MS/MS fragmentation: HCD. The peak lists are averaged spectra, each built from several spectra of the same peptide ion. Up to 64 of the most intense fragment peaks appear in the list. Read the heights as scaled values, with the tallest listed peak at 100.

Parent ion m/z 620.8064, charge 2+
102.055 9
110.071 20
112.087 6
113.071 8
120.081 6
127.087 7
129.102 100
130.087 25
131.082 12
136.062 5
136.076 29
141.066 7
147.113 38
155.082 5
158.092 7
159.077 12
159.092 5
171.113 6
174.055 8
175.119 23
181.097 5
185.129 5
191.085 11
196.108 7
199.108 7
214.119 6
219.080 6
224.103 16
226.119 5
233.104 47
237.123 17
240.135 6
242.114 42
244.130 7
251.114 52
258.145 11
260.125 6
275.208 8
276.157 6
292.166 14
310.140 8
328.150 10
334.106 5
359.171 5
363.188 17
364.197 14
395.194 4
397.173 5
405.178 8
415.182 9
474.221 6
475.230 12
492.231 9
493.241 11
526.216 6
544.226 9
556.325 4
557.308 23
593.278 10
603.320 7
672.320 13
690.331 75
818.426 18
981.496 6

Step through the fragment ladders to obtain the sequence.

Precursor (2+) at m/z 620.8064: neutral mass 1239.598 Da.

Series: y; read from: C-terminus; start: water plus a proton (19.018):
y1 147.113: +128.095 = K
y2 276.157: +129.044 = E
y3 363.188: +87.031 = S
y4 492.231: +129.043 = E
y5 593.278: +101.047 = T
y6 690.331: +97.053 = P
y7 818.426: +128.095 = K
y8 981.496: +163.070 = Y
What remains between the final y ion and the whole peptide (MH+)? 259.11 = perhaps C + R, or M + Q (order unknown)

b-ion ladder, read starting at the N-terminus, from a single proton (1.007):
b2 159.077: +158.070 = perhaps A + S, or G + T (order unknown)
b3 260.125: +101.048 = T

Result: [158.070]TYKPTESEK, incomplete where a mass is shown.

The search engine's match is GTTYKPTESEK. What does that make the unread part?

GT weighs 158.069, for the gap of 158.070.
The peptide's calculated mass is 1239.598 Da.

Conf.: 99%
Ions assigned: 147.113 is y1, 276.157 is y2, 363.188 is y3, 492.231 is y4, 593.278 is y5, 690.331 is y6, 818.426 is y7, 981.496 is y8, 159.077 is b2, 260.125 is b3, 129.102 is y1-H2O, 130.087 is y1-NH3, 258.145 is y2-H2O, 474.221 is y4-H2O, 672.320 is y6-H2O, 141.066 is b2-H2O, 242.114 is b3-H2O, 405.178 is b4-H2O, 131.082 is a2, 310.140 is int PTE-H2O, 328.150 is int PTE, 415.182 is int PTES, 544.226 is int PTESE, 102.055 is E immonium, 136.076 is Y immonium